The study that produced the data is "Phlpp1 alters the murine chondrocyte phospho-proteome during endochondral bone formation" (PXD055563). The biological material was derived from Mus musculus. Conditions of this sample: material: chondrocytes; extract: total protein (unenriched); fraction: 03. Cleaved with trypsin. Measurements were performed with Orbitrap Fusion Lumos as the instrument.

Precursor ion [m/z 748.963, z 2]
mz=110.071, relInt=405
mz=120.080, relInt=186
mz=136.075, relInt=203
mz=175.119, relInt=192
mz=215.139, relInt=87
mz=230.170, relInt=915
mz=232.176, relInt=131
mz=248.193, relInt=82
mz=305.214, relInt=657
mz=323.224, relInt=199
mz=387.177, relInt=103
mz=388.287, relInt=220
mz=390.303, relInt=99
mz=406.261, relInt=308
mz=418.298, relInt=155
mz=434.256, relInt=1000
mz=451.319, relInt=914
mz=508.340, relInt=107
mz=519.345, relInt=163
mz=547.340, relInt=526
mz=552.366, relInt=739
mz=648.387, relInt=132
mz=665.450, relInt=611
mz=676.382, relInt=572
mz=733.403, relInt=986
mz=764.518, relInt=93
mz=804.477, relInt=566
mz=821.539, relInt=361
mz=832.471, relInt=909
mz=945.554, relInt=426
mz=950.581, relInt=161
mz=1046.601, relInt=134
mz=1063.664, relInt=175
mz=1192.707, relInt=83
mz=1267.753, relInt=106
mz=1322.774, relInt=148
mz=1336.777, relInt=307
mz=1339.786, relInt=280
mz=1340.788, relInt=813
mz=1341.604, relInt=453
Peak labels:
  451.319 y1 +K[+304.2071]
  552.366 y2 +T
  665.450 y3 +I
  764.518 y4 +V
  821.539 y5 +G
  950.581 y6 +E
  1063.664 y7 +L
  434.256 b1 +[+304.2071]-E
  547.340 b2 +L
  676.382 b3 +E
  733.403 b4 +G
  832.471 b5 +V
  945.554 b6 +I
  1046.601 b7 +T
  406.261 a1
  519.345 a2
  648.387 a3
  804.477 a5
  215.139 internal IT
  305.214 whole tag
Proposed sequence: [+304.2071]-ELEGVITK[+304.2071] (0.99)
Modifications: a TMTpro tag on the N-terminus and a TMTpro tag on K8
Formula: C55[13C]14H119N11[15N]4O20
Calculated monoisotopic mass: 1495.9107 Da
Share of listed intensity explained: 65%
Cleavages seen: 7 of 7
Protein match: General vesicular transport factor p115 (Uso1, Q9Z1Z0)
Protein positions: 619-626
Species: Mus musculus
Observed mass: 1495.911 Da